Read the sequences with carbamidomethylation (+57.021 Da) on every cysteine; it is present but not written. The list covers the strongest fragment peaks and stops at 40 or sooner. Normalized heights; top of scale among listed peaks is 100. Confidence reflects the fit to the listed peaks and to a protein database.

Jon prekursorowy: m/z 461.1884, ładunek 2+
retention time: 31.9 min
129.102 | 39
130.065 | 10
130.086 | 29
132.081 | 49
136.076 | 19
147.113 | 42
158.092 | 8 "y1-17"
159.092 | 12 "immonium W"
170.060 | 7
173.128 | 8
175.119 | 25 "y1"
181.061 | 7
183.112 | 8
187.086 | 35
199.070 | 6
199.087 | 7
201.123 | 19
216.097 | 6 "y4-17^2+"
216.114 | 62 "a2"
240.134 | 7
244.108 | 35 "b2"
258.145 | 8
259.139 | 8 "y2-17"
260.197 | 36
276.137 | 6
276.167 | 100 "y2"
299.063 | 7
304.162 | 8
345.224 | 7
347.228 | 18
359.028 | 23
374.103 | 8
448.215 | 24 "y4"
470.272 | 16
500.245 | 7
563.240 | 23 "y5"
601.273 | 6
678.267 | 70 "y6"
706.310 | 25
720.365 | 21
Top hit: GWDDGDTR
Conf.: 99%
Modified residues: none | Formula: C37H52N12O16 | Mass error: -0.2 ppm | Share of listed intensity explained: 43% | Backbone bonds with an ion: 5 of 7 | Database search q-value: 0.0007 | Source protein: Testis-expressed protein 264 (TEX264, Q9Y6I9) | Species: Homo sapiens

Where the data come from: Source species: Homo sapiens. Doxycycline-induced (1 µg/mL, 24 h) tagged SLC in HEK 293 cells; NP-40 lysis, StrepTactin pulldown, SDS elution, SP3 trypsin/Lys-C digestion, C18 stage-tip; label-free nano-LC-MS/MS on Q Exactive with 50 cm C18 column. The sample: strain: HEK 293 Jump In T-REx; material: cells; genotype: overexpression of strep-HA-tagged SLC15A3; treatment: doxycycline induction; dose: 1 µg/mL doxycycline; time: 24 h induction; medium: high-glucose DMEM with 10% FBS; extract: StrepTactin affinity purification. Protein cleavage by trypsin. MS/MS on Q Exactive, fragmentation by HCD.